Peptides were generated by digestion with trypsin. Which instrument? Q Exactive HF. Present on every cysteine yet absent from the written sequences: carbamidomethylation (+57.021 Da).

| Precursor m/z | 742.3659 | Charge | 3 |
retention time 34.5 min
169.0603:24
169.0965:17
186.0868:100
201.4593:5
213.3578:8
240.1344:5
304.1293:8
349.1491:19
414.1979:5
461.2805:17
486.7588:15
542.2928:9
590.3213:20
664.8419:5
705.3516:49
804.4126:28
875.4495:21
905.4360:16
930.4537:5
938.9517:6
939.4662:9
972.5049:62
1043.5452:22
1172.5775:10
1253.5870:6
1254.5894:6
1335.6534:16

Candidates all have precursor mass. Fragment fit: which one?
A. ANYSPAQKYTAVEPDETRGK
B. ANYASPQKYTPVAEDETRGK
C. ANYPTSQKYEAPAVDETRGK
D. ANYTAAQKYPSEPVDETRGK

The peptide is ANYPTSQKYEAPAVDETRGK (C). Matches among the b and y ions: 5 for A, 6 for B, 13 for C and 6 for D.

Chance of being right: 99%
Matched peaks: 461.2805 y4 | 590.3213 y5 +E | 705.3516 y6 +D | 804.4126 y7 +V | 875.4495 y8 +A | 972.5049 y9 +P | 486.7588 y9(2+) | 1043.5452 y10 +A | 1172.5775 y11 +E | 1335.6534 y12 +Y | 186.0868 b2 +AN | 349.1491 b3 +Y | 1253.5870 b11 | 930.4537 y17-NH3(2+) | 169.0603 b2-NH3 | 169.0965 int AP | 240.1344 int APA | 414.1979 int PTSQ | 542.2928 int PTSQK | 1254.5894 b11 iso1